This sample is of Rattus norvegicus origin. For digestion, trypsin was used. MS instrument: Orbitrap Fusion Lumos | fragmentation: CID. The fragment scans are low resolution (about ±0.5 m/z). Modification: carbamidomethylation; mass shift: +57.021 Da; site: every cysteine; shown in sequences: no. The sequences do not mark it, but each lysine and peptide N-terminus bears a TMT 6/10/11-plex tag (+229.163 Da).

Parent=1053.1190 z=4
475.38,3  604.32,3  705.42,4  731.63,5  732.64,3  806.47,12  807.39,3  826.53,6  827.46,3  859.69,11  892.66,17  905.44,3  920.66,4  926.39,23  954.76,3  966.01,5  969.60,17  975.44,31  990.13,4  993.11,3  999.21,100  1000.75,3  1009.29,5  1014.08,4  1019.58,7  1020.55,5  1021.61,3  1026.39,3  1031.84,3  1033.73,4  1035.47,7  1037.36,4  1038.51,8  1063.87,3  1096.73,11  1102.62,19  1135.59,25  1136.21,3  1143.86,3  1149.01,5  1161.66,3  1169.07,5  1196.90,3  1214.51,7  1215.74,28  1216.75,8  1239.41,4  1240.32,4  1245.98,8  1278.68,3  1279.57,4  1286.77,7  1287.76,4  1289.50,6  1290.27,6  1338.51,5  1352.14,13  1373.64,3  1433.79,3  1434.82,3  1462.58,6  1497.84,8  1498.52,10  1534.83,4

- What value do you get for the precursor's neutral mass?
  Result 4208.447 Da; calc: (m/z − 1.00728) × 4.

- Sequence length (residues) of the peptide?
  The peptide has 35 residues.

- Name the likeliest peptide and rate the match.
  IGGIGTVPVGRVETGVLKPGMVVTFAPVNVTTEVK (prob. 99%)

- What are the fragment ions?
  475.38  y2 +VK
604.32  y3 +E
705.42  y4 +T
806.47  y5 +T
905.44  y6 +V
1019.58  y7 +N
1215.74  y9 +PV
1286.77  y10 +A
1433.79  y11 +F
1534.83  y12 +T
1096.73  b18(2+)
1239.41  b21(2+) +PGM
859.69  b22(3+) +V
1338.51  b23(2+) +V
892.66  b23(3+)
926.39  b24(3+) +T
1462.58  b25(2+) +F
975.44  b25(3+)
1497.84  b26(2+) +A
999.21  b26(3+)
1102.62  b29(3+) +PVN
1135.59  b30(3+) +V
1245.98  b33(3+) or y32-H2O(3+)
807.39  y5 isotope
1020.55  y7 isotope
1216.75  y9 isotope
1287.76  y10 isotope
1434.82  y11 isotope

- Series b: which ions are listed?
  b18, b21, b22, b23, b24, b25, b26, b29 and b30.

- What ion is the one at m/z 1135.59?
  m/z 1135.59 is identified as b30(3+), representing the first 30 residues (IGGIGTVPVGRVETGVLKPGMVVTFAPVNV), charge 3+.

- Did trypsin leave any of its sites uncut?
  Cleavage was missed after R11, for a total of 1.

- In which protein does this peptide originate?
  Elongation factor 1-alpha 1 (Eef1a1, P62630), residues 256 to 290; number of other genes with the same peptide: 3.